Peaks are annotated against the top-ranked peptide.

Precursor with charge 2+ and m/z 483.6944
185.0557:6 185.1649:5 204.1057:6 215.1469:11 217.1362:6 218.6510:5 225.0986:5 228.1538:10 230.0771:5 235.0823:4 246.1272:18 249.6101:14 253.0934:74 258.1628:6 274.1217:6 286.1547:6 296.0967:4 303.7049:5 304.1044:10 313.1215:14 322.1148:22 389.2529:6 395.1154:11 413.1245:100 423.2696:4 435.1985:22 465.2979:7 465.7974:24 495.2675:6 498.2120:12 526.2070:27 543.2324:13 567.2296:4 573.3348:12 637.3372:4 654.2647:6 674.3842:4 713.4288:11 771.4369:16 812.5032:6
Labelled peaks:
  313.1215 y2
  253.0934 b2
  413.1245 b3
  526.2070 b4
  654.2647 b5
  235.0823 b2-H2O
  395.1154 b3-H2O
  225.0986 a2
  498.2120 a4
  246.1272 int. C[Carbamidomethyl]I-CO
  274.1217 int. C[Carbamidomethyl]I
Plausible peptides:
  DHC[Carbamidomethyl]IQYM | 0.85
Mods: carbamidomethylation on C3
Monoisotopic mass: 965.3735 Da
Precursor error: +0.7 ppm
Share of listed intensity explained: 52%
Bond coverage: 4 of 6
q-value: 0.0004
Cleavage: one end was not made by the enzyme
Order not shown by the fragments: D1-H2, Y6-M7

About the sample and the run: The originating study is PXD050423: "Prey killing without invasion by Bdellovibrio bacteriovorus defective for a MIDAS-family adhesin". Proteomics of empty E. coli prey bdelloplasts left after predation by a Bdellovibrio bacteriovorus mutant lacking the MIDAS adhesin gene bd0875. The aim was to show that predator proteins secreted during failed invasion remain in the dead prey. A single enriched sample was analysed. Experimental condition: organism: Escherichia coli prey with Bdellovibrio bacteriovorus predator; strain: B. bacteriovorus HD100 Δbd0875 on E. coli S17-1; material: empty bdelloplasts enriched by Percoll gradient; genotype: predator deletion of bd0875 (MIDAS adhesin). Protease used: trypsin. Note that the data were acquired on Q Exactive with HCD fragmentation.